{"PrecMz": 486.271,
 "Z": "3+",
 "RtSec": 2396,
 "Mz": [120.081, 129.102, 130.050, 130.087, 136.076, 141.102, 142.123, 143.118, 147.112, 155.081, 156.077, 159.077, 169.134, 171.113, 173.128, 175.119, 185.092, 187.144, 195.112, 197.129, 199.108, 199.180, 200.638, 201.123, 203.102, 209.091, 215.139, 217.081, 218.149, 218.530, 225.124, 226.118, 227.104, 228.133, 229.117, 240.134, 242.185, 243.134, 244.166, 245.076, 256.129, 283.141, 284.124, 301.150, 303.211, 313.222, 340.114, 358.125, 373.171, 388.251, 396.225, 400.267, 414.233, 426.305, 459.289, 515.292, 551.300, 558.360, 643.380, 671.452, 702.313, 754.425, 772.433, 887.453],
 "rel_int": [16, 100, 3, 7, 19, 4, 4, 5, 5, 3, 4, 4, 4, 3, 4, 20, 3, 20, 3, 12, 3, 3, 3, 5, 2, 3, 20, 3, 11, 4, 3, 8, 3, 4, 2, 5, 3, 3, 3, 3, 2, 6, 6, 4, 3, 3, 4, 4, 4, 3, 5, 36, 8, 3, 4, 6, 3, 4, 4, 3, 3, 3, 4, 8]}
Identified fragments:
| m/z | ion |
|---|---|
| 175.119 | y1 +R |
| 303.211 | y2 +K |
| 400.267 | y3 +P |
| 200.638 | y3^2 |
| 515.292 | y4 +D |
| 643.380 | y5 +K |
| 772.433 | y6 +E |
| 887.453 | y7 +D |
| 551.300 | y9^2 +TL |
| 243.134 | b2 +EL |
| 754.425 | y6-H2O |
| 225.124 | b2-H2O |
| 215.139 | a2 |
| 373.171 | int. DEK |
Leading candidate: ELLTLDEKDPKR 0.99
Calculated mass: 1455.7933 Da
Backbone bonds with an ion: 9 of 11
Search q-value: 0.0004

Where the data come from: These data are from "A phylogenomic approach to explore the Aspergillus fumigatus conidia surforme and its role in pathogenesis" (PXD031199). Recorded for this sample: material: conidial surface peptides (trypsin shaving); medium: potato dextrose agar. The digesting enzyme was trypsin. Acquisition instrument: Q Exactive HF.